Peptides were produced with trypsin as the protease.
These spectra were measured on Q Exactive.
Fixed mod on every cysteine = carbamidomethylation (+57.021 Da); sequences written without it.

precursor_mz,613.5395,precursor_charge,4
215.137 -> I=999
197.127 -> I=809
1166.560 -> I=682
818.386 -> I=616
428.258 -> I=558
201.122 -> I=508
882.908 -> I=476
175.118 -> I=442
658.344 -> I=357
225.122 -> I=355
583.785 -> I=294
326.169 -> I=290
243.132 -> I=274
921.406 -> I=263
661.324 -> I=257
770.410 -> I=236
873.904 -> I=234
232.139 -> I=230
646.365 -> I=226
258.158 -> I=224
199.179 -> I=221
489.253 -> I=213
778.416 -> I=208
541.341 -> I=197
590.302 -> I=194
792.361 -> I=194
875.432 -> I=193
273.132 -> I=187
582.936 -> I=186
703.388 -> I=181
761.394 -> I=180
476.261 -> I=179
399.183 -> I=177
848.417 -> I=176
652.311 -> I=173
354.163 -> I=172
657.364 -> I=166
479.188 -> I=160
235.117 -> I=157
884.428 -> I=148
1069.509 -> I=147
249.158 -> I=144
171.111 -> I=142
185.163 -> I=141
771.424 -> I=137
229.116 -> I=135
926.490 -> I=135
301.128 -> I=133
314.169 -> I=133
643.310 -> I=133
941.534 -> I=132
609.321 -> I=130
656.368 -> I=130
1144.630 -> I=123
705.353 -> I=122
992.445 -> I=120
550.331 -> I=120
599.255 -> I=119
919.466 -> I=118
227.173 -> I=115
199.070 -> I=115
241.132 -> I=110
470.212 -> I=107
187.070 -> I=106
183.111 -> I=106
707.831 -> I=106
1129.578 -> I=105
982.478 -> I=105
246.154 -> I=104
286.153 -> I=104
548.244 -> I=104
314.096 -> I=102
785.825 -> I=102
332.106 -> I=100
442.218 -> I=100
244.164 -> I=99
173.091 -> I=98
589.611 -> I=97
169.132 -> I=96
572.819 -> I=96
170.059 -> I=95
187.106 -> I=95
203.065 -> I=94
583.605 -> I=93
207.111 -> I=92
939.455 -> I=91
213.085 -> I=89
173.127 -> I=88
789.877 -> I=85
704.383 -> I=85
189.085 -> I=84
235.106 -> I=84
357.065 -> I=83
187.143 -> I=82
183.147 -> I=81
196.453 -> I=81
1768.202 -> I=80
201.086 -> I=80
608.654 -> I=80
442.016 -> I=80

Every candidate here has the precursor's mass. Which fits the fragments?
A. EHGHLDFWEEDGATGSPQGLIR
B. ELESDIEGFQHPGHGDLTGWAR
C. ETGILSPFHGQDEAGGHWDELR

B, i.e. ELESDIEGFQHPGHGDLTGWAR. Matching b and y ions: 2 for A, 15 for B and 1 for C.

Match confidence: 99%
Matched peaks:
* 175.118 = y1
* 215.137 = a2
* 225.122 = b2-18
* 243.132 = b2
* 246.154 = y2
* 314.096 = int ESD-18
* 332.106 = int ESD
* 354.163 = b3-18
* 470.212 = int GFQH
* 489.253 = y4
* 583.785 = y11^2
* 590.302 = y5
* 643.310 = y12-18^2
* 652.311 = y12^2
* 703.388 = y6
* 707.831 = y13-17^2
* 789.877 = y14^2
* 818.386 = y15^2
* 873.904 = y16-18^2
* 875.432 = y8
* 882.908 = y16^2
* 939.455 = y17^2
* 1069.509 = y10
* 1166.560 = y11